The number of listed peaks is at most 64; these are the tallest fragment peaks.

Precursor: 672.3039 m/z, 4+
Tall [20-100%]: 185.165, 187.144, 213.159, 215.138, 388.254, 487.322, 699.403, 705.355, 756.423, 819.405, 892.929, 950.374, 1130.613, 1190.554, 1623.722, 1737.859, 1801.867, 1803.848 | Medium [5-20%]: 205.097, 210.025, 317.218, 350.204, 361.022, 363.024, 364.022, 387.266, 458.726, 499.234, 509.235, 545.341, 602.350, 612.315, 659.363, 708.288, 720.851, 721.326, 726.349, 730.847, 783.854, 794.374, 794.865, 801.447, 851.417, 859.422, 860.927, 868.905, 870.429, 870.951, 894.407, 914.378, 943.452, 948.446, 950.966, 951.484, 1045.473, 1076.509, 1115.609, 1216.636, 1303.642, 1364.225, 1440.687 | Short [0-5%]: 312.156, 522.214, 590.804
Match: FGGKDTDGD[Carbamidomethyl]GIYDKDDAC[Carbamidomethyl]PDVAGLK
How sure: speculative
Other possibilities: FGGKDTDGDGIYDKDD[Carbamidomethyl]AC[Carbamidomethyl]PDVAGLK [speculative]; FGGKDTDGDGIYDKD[Carbamidomethyl]DAC[Carbamidomethyl]PDVAGLK [speculative]; FGGKDTDGDGIYD[Carbamidomethyl]KDDAC[Carbamidomethyl]PDVAGLK [speculative]
These differ only in where the modification sits.
Observed mass: 2685.186 Da
Peak annotations for the first candidate:
b_2: 205.10
int PDV: 312.16
y_3: 317.22
y_7^2: 350.20
y_4: 388.25
y_5: 487.32
int YDKD: 522.21
y_6: 602.35
y_7: 699.40
b_7: 721.33
y_14^2: 783.85
y_8: 859.42
y_16^2: 868.91
b_17^2: 914.38
b_9: 950.37
b_15-18: 1623.72

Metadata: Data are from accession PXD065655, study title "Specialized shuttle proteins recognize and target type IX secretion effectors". The sample was obtained from Flavobacterium johnsoniae. Digested with trypsin. Spectrometer: Q Exactive Plus. Processing: isotope clusters collapsed and converted to charge 1; other peaks left as measured.